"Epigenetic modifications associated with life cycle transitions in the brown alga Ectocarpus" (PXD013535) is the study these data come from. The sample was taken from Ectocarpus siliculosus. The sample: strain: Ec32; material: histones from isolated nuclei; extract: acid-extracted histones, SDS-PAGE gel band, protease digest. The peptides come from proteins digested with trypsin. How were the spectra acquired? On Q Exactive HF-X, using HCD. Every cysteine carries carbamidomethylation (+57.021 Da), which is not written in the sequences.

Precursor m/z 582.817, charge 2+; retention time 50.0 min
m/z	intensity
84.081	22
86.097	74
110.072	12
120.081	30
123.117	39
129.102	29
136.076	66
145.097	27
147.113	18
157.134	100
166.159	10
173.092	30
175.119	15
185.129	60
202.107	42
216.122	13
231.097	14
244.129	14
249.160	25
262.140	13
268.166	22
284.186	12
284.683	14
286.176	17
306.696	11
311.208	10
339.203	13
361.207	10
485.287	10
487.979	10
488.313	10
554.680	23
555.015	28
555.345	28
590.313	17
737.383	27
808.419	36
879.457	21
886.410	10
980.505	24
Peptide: ALTAAFTQVDK
Conf.: near certain, 99%
Modifications: none | Backbone bonds with an ion: 8 of 10 | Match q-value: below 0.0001 | Source protein: Serine/threonine-protein phosphatase (PP, D8LS29) | Neutral mass: 1163.619 Da | Residues the ladder does not order: A1-L2, T7-Q8
Fragment ions: immonium K-17 84.081, immonium L/I 86.097, immonium F 120.081, y1-18 129.102, TA-28 internal 145.097, y1 147.113, a2 157.134, TA internal 173.092, b2 185.129, y2-18 244.129, y2 262.140, b3-18 268.166, b3 286.176, b4-18 339.203, y3 361.207, y5 590.313, y6 737.383, y7 808.419, y8 879.457, y9 980.505